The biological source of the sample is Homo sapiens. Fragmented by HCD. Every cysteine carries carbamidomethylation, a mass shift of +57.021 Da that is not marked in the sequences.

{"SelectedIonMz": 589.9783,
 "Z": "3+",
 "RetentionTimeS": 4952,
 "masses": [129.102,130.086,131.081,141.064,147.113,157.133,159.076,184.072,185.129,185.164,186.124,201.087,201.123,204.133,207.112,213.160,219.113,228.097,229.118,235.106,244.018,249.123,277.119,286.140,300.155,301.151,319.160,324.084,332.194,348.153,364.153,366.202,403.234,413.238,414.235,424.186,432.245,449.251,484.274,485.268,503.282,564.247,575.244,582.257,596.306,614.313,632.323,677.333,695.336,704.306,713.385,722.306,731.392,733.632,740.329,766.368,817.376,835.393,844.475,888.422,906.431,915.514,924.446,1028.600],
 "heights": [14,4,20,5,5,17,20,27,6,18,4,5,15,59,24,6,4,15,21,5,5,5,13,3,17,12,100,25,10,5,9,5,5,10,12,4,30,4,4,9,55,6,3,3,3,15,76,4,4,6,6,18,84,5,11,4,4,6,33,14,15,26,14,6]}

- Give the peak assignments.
  147.11 [y1 +K]; 204.13 [y2 +G]; 319.16 [y3 +N(+0.98)]; 432.25 [y4 +L]; 503.28 [y5 +A]; 632.32 [y6 +E]; 731.39 [y7 +V]; 366.20 [y7++]; 844.48 [y8 +I]; 915.51 [y9 +A]; 1028.60 [y10 +L]; 159.08 [b2 +GT]; 740.33 [b7]; 924.45 [b9 +LA]; 129.10 [y1-H2O]; 130.09 [y1-NH3]; 186.12 [y2-H2O]; 301.15 [y3-H2O]; 614.31 [y6-H2O]; 713.39 [y7-H2O]; 414.24 [y8-NH3++]; 449.25 [y9-H2O++]; 141.06 [b2-H2O]; 228.10 [b3-H2O]; 722.31 [b7-H2O]; 835.39 [b8-H2O]; 906.43 [b9-H2O]; 131.08 [a2]; 157.13 [int(AL-CO)]; 185.13 [int(AL)]; 185.16 [int(IV-CO)]; 201.09 [int(EA)]; 201.12 [int(VE-CO)]; 207.11 [int(SF-CO)]; 213.16 [int(IV)]; 219.11 [int(FA)]; 229.12 [int(VE)]; 235.11 [int(SF)]; 249.12 [int(FE-CO)]; 277.12 [int(FE)]; 286.14 [int(LN(+0.98)G)]; 300.16 [int(VEA)]; 332.19 [int(FAL)]; 348.15 [int(EFA)]; 364.15 [int(SFE)]; 403.23 [int(FALA)]; 413.24 [int(AIVE)]; 424.19 [int(FEF)]

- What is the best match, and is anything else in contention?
  GTSFEFALAIVEALN(+0.98)GK
How sure: 99%

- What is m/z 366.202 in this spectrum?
  The signal at m/z 366.202 is annotated y7++: the last 7 residues (VEALNGK), charge 2+.